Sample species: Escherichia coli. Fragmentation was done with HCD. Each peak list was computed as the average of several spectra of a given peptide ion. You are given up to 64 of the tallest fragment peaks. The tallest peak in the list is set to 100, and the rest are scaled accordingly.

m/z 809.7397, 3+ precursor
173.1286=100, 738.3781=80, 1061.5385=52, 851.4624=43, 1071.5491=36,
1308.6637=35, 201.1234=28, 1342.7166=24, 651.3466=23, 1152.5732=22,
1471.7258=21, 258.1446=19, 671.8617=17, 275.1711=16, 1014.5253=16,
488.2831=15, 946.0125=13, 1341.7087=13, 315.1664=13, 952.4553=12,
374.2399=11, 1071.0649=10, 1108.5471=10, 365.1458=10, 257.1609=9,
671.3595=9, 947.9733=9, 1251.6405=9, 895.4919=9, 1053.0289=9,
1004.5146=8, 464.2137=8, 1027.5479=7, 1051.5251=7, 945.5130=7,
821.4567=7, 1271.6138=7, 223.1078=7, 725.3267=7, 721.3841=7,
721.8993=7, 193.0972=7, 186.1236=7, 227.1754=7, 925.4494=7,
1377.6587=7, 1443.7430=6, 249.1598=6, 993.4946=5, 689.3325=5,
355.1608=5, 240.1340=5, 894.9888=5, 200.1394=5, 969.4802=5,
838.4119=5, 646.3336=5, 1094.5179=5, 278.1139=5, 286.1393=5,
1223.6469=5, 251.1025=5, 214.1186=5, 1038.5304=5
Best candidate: SINLM[+57.0215]EMPGLNVGYLSYNVQK [low, 50%]; or SINLMEM[+57.0215]PGLNVGYLSYNVQK [low, 40%]; or SINLME[+57.0215]MPGLNVGYLSYNVQK [very low, 5%]
Positional isomers that this scan does not fully resolve.
Taxon: Escherichia coli
Fragment assignments, taking the likeliest candidate:
ion	m/z
a2	173.1286
internal-NV-CO	186.1236
b2	201.1234
internal-NV	214.1186
internal-SY-CO	223.1078
internal-SY	251.1025
y2-H2O	257.1609
y2-NH3	258.1446
y2	275.1711
internal-YN	278.1139
b3	315.1664
internal-SYN	365.1458
y3	374.2399
internal-SYNV	464.2137
y4	488.2831
y5	651.3466
y6	738.3781
y7	851.4624
y8	1014.5253
y9	1071.5491